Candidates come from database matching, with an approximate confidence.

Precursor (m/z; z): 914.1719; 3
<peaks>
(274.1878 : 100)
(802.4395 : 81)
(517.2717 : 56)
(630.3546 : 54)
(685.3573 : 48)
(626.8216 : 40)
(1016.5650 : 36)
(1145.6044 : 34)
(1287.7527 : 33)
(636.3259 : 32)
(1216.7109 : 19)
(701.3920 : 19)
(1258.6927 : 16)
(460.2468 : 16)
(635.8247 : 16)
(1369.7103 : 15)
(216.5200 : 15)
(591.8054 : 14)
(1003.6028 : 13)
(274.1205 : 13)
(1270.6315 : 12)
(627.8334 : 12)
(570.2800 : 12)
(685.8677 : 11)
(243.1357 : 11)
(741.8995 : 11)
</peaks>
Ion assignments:
274.1878  y2
460.2468  y4
517.2717  y5
630.3546  y6
701.3920  y7
802.4395  y8
1016.5650  y10
1145.6044  y11
1258.6927  y12
1270.6315  b12
635.8247  b12 2+
1369.7103  b13
685.3573  b13 2+
741.8995  b14 2+
626.8216  b12-H2O 2+
Top candidate: ITGSLHM[Oxidation]TIQTAVLIETLTALGADVR
ID confidence: probable, 90%
Runners-up: none in contention
Mass error: +3.6 ppm | Backbone bonds with an ion: 11 of 25 | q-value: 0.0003 | Neutral mass: 2739.494 Da | Order not shown by the fragments: I1-A12, T17-L18, A23-D24, V25-R26

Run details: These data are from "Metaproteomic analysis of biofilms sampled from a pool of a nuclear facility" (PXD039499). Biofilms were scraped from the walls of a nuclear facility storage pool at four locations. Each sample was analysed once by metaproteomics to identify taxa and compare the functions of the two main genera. Experimental condition: organism: biofilm bacterial community (Sphingomonas, Caulobacter, Acidovorax); material: biofilm scraped from pool wall; setting: storage pool for radioactive materials in a nuclear facility. Protein cleavage by trypsin. Mass spectrometer used: Q Exactive HF.